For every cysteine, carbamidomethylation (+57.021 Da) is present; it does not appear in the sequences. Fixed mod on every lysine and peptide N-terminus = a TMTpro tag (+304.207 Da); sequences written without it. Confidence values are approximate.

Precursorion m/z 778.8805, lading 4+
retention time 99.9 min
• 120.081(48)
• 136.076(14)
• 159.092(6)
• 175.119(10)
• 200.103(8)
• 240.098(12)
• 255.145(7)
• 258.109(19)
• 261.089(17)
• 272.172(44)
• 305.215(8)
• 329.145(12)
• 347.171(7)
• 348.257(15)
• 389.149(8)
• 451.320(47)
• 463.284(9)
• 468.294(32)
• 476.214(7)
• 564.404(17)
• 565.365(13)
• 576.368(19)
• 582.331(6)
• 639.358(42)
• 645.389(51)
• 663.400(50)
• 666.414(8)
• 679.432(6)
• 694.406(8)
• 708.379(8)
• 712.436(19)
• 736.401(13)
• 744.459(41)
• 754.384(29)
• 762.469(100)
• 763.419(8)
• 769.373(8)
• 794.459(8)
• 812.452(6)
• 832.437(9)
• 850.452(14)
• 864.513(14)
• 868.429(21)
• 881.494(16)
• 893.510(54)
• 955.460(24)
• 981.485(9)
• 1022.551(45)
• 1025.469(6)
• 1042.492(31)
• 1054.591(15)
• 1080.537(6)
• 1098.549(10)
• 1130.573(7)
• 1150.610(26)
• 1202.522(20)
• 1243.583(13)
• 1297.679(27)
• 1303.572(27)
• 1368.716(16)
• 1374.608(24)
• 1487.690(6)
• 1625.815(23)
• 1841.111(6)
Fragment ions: 175.12: y1; 272.17: y2; 468.29: y4; 582.33: y5; 639.36: y6; 754.38: y7; 868.43: y8; 955.46: y9; 1042.49: y10; 1202.52: y11; 1303.57: y12; 1374.61: y13; 1487.69: y14; 463.28: b2; 576.37: b3; 663.40: b4; 762.47: b5; 893.51: b6; 1022.55: b7; 1150.61: b8; 1297.68: b9; 1368.72: b10; 1625.82: b12; 255.15: y2-NH3; 1025.47: y10-NH3; 645.39: b4-H2O; 744.46: b5-H2O; 200.10: int(AQ); 240.10: int(EQ-H2O); 258.11: int(EQ); 261.09: int(ME); 329.15: int(AQE); 347.17: int(QFA); 389.15: int(MEQ); 476.21: int(EQFA); 120.08: F immonium; 305.22: intact tag
Top candidate: GTLSVMEQFAQEIATCSSNN[+0.9840]GNPVPR - 99%
Formula: C124[13C]7H211N35[15N]2O46S2 | Bonds covered: 22 of 25 | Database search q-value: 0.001 | Protein match: Basal cell adhesion molecule (Bcam, Q9ESS6) | Neutral mass: 3111.493 Da | Order not fixed by the main ion series: G1-T2, Q11-E12, P23-V24

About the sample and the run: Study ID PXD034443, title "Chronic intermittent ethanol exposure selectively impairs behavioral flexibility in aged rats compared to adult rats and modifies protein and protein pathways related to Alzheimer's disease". The sample was prepared from Rattus norvegicus. Sample details: material: hippocampus; time: aged (70 weeks old at start); tmt mix: ethanol gavage and water gavage rats; fraction: 3. Cleavage enzyme: trypsin. Recorded on Q Exactive HF.